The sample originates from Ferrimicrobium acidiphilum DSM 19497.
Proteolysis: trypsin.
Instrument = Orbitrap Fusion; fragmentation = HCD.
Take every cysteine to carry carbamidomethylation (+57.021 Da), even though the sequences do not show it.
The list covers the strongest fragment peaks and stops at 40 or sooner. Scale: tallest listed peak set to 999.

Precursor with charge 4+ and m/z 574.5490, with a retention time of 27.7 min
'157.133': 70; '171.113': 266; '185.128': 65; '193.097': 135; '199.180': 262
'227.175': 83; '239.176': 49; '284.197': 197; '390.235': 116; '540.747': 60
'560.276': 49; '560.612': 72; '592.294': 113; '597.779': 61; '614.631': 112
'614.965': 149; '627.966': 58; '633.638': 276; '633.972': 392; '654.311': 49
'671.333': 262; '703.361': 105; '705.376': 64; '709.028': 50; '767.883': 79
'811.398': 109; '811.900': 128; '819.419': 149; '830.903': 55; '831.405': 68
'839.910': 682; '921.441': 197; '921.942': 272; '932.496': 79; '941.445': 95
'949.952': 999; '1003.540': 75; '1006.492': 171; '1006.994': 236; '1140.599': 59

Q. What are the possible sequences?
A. VAIIGYGSQ(+0.98)GHAHALNLSDSGVK - 0.98

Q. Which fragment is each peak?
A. 949.95 y19(2+), 839.91 y17(2+), 633.97 y19(3+) 13C, 633.64 y19(3+), 921.94 y18(2+) 13C, 171.11 b2, 199.18 int(II-CO), 671.33 y20(3+), 1006.99 y20(2+) 13C, 284.20 b3, 921.44 y18(2+), 1006.49 y20(2+), 819.42 y8, 614.97 y18(3+) 13C, 811.90 y16(2+) 13C, 390.24 y4, 592.29 y6, 614.63 y18(3+), 811.40 y16(2+), 703.36 y14(2+), 941.45 y19-NH3(2+), 227.18 int(II), 767.88 y15(2+), 932.50 y9, 1003.54 y10, 560.61 y17(3+) 13C, 157.13 int(AI-CO), 831.41 y17-H2O(2+) 13C, 185.13 int(AI), 705.38 y7, 1140.60 y11, 830.90 y17-H2O(2+), 709.03 y21(3+), 560.28 y17(3+)

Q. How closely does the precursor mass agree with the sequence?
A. The calculated m/z is 574.5487, so the error is +0.6 ppm.

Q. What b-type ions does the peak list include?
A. b2 and b3.